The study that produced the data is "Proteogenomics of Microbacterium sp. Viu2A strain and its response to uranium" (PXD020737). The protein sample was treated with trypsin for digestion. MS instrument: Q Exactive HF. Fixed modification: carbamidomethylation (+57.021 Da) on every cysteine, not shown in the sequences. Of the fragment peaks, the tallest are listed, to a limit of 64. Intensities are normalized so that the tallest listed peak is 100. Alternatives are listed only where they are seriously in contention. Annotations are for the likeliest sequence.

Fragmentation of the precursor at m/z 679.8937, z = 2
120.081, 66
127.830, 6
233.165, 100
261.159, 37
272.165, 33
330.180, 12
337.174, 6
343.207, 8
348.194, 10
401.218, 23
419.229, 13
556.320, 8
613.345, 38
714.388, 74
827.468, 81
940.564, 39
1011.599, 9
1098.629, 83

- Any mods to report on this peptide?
  Negative.

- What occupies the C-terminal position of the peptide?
  It is arginine (R).

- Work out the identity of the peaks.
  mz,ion
120.081,immonium F
233.165,a(2)+
261.159,b(2)+
330.180,b(3)-H2O+
343.207,y(3)+
348.194,b(3)+
401.218,b(4)-H2O+
419.229,b(4)+
556.320,y(5)+
613.345,y(6)+
714.388,y(7)+
827.468,y(8)+
940.564,y(9)+
1011.599,y(10)+
1098.629,y(11)+

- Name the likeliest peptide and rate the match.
  #1 FISALLTGNVAPR, near certain

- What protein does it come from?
  Phenylalanine--tRNA ligase beta subunit (pheT, A0AAD3X3G0, Microbacterium maritypicum), residues 632 to 644.

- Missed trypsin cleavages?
  The peptide contains none.